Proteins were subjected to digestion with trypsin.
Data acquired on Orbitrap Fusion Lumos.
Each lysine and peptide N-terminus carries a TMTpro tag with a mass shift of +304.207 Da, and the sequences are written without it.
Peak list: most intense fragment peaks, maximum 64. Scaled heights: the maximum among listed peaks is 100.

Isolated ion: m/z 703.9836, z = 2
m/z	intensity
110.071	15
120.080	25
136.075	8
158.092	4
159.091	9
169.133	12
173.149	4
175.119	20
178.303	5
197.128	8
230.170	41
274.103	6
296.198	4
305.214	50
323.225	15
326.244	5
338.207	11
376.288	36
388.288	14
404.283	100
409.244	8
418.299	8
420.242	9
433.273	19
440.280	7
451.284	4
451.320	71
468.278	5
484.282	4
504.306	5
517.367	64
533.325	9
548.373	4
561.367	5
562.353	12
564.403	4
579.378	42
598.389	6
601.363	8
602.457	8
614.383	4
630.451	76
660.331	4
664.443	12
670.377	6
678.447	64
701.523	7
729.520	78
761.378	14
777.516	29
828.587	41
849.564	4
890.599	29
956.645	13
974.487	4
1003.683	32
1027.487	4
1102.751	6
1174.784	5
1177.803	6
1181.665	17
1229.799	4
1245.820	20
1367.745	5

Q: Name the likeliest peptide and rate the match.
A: VLLVVQK, 99%

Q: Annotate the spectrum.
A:
intact tag	305.214
int(LLV)	326.244
a1	376.288
b1	404.283
y1	451.320
b2	517.367
y2-H2O	561.367
y2-NH3	562.353
y2	579.378
a3	602.457
b3	630.451
y3	678.447
a4	701.523
b4	729.520
y4	777.516
b5	828.587
y5	890.599
b6	956.645
y6	1003.683

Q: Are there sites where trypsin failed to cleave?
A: Missed sites: 0.

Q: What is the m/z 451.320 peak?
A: At m/z 451.320: y1, corresponding to the last residue (K), charge 1+.

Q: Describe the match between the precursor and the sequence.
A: With a calculated m/z of 703.9832, the error comes to +0.6 ppm.

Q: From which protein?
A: Glucosylceramide transporter ABCA12 (Abca12, E9Q876), residues 292 to 298 (other genes whose proteins hold it: 1).